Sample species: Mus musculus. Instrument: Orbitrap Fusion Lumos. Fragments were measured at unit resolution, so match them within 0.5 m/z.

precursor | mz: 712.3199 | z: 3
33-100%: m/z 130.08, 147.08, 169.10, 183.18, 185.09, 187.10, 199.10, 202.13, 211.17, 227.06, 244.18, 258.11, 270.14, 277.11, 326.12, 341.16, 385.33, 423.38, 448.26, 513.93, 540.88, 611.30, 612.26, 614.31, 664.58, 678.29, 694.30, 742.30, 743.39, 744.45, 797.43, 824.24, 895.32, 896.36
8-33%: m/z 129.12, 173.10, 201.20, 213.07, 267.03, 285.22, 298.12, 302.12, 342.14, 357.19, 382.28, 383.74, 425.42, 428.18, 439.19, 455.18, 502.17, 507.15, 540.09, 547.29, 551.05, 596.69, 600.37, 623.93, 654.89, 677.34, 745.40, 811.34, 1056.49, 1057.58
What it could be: {"VPST[+79.9663]ETEALASNLMGMFEK": "40%", "VPS[+79.9663]TETEALASNLMGMFEK": "35%", "VPSTET[+79.9663]EALASNLMGMFEK": "15%"}
Too few site-determining ions to place the modification firmly.
Protein: Rab GDP dissociation inhibitor alpha (Gdi1, P50396)
What each peak is (best match): y1-H2O at 129.12 | y1 at 147.08 | a2 at 169.10 | b10^2 at 540.09 | y5 at 611.30 | y5+i at 612.26 | y6 at 742.30 | b7 at 824.24 | b8 at 895.32 | b8+i at 896.36 | y9 at 1056.49